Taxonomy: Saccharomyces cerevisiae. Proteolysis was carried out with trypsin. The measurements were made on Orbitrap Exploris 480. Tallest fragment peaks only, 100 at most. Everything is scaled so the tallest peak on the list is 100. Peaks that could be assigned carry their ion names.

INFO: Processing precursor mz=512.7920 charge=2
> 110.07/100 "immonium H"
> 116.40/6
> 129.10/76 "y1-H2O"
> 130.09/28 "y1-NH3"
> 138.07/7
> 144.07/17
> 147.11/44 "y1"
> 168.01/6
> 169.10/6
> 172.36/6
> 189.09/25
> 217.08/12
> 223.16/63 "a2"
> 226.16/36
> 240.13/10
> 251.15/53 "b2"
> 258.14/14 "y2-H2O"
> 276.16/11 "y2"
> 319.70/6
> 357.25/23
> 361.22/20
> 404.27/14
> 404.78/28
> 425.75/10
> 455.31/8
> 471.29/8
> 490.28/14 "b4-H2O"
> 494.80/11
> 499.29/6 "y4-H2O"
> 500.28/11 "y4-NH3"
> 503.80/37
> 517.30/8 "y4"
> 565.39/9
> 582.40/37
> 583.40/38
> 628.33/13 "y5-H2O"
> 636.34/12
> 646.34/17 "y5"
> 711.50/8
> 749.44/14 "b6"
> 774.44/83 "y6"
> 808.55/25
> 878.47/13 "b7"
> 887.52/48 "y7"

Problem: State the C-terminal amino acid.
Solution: The residue is lysine (K).

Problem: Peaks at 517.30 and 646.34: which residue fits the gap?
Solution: A gap of 129.04 fits glutamate (E), residue mass 129.04.

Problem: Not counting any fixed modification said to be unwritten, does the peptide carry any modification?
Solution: No, none.

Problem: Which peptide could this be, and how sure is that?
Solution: HLKEQLEK (99%)

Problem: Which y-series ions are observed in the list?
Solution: y1, y2, y4, y5, y6 and y7.

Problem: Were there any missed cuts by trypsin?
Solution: 1; cleavage was missed after K3.